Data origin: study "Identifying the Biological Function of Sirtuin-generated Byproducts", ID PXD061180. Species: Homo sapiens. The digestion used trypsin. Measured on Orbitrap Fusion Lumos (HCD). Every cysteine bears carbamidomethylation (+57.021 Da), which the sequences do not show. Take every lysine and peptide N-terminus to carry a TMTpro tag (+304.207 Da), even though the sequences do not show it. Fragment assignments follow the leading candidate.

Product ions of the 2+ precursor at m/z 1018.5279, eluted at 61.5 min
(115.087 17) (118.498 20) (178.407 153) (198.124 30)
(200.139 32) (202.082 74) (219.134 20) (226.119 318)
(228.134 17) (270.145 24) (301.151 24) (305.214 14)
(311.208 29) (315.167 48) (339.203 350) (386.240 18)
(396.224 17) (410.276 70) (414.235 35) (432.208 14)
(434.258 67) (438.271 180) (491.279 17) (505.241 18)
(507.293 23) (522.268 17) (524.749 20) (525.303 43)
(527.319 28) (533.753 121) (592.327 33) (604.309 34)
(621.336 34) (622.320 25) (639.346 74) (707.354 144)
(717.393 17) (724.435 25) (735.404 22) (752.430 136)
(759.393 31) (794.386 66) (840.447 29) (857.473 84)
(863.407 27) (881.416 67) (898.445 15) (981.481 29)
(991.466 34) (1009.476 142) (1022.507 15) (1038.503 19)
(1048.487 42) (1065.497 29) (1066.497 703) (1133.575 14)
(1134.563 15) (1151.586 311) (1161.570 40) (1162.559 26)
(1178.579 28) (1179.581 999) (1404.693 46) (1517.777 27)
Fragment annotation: int(PQ-CO) at 198.124 | int(NI-CO) at 200.139 | int(SN) at 202.082 | y2 at 219.134 | int(PQ) at 226.119 | int(NI) at 228.134 | int(VSN) at 301.151 | tag ion at 305.214 | y3-H2O at 315.167 | int(IPQ) at 339.203 | int(QGIP) at 396.224 | int(LVSN) at 414.235 | b1 at 434.258 | int(PQLV) at 438.271 | b2 at 491.279 | int(PQLVS) at 525.303 | b3 at 592.327 | int(PQLVSN) at 639.346 | b4 at 707.354 | b5 at 794.386 | y8-NH3 at 840.447 | y8 at 857.473 | b6-H2O at 863.407 | b6 at 881.416 | a7 at 981.481 | b7-H2O at 991.466 | b7 at 1009.476 | a8 at 1038.503 | b8-H2O at 1048.487 | b8 at 1066.497 | a9 at 1151.586 | b9-H2O at 1161.570 | b9-NH3 at 1162.559 | b9 at 1179.581 | b11 at 1404.693 | b12 at 1517.777
Proposed peptide: EGTDSSQGIPQLVSNIS
Probability correct: 99%
Modified residues: only the fixed ones | Formula: C79[13C]7H143N21[15N]2O33 | Precursor error: +0.9 ppm | Matched intensity: 81% | Cleavages seen: 12 of 16 | Protein: T-complex protein 1 subunit eta (CCT7, Q99832) | Residues: 11-27 | Neutral mass: 2035.041 Da